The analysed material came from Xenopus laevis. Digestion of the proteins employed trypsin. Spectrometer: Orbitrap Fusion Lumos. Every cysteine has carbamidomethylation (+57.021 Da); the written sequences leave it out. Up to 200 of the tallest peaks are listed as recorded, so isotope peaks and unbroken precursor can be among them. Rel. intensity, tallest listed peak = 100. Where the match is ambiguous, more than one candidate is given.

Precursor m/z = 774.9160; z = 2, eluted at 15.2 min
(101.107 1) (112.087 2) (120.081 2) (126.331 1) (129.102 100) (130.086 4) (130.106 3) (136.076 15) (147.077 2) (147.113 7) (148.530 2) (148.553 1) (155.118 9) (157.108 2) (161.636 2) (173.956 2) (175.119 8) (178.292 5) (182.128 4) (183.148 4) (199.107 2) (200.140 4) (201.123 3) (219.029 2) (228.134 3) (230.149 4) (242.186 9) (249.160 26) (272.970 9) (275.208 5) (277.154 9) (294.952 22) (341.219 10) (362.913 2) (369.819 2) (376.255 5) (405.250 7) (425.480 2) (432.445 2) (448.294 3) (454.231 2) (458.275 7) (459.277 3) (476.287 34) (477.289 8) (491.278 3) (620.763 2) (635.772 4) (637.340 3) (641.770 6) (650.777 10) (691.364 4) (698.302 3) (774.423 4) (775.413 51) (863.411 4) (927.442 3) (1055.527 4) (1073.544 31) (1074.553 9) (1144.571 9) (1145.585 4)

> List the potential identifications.
YLKAPLGDAEDTKK, 99%

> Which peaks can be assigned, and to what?
- 147.113: y1
- 275.208: y2
- 376.255: y3
- 491.278: y4
- 691.364: y6
- 863.411: y8
- 1073.544: y10
- 277.154: b2
- 405.250: b3
- 476.287: b4
- 129.102: y1-18
- 130.086: y1-17
- 1055.527: y10-18
- 458.275: b4-18
- 249.160: a2
- 448.294: a4
- 200.140: internal KA
- 230.149: internal TK
- 242.186: internal LK
- 454.231: internal PLGDA
- 101.107: imm. K
- 136.076: imm. Y
- 130.106: y1-18 13C
- 459.277: b4-18 13C
- 477.289: b4 13C
- 1074.553: y10 13C

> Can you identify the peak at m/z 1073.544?
Ion: y10. m/z: 1073.544. Corresponds to the last 10 residues (PLGDAEDTKK), charge 1+.